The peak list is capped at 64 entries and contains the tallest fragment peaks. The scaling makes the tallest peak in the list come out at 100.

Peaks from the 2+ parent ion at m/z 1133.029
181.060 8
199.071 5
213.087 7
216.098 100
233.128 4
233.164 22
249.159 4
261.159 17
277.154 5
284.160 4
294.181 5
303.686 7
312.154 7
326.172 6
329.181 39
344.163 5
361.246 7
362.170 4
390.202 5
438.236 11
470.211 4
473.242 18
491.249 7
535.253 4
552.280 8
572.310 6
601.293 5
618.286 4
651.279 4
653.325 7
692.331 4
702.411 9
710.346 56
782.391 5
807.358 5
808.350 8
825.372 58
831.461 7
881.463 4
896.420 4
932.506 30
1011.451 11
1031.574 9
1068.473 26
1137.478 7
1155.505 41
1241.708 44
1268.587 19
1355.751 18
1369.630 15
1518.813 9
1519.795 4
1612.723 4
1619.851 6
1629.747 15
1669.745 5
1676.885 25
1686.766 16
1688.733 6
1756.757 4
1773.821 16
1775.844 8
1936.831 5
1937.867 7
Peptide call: SQIYSGPYTLSGWN(+0.98)GTNGSFK, 0.99
PTMs: deamidation on N14; Calculated monoisotopic mass: 2264.0386 Da; Explained intensity: 60%; Cleavages seen: 16 of 20; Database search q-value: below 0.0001; Protein match: Peptide ABC transporter substrate-binding protein (IGS65_006550, A0AAX1K1D8); Protein's organism: Streptococcus mutans
Peak identities: 199.07 = b(2)-NH3, 216.10 = b(2), 277.15 = y(2)-NH3, 294.18 = y(2), 312.15 = b(3)-NH3, 329.18 = b(3), 344.16 = int(PYT-H2O), 362.17 = int(PYT), 438.24 = y(4), 535.25 = y(5)-NH3, 552.28 = y(5), 618.29 = b(6)-H2O, 653.33 = y(6), 692.33 = y(7)-H2O, 710.35 = y(7), 807.36 = y(8)-H2O, 808.35 = y(8)-NH3, 825.37 = y(8), 896.42 = b(8), 1011.45 = y(9), 1068.47 = y(10), 1155.51 = y(11), 1268.59 = y(12), 1369.63 = y(13), 1612.72 = b(15), 1629.75 = y(15), 1669.75 = y(16)-NH3, 1686.77 = y(16), 1773.82 = y(17)

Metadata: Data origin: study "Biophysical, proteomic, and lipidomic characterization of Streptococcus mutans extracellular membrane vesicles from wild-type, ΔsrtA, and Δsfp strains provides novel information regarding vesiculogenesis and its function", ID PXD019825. Derived from Streptococcus mutans serotype C. Recorded for this sample: material: cytoplasmic membrane; medium: Terleckyj defined medium; genotype: wild type. Protein digestion was performed with trypsin. Acquisition was done on Q Exactive HF.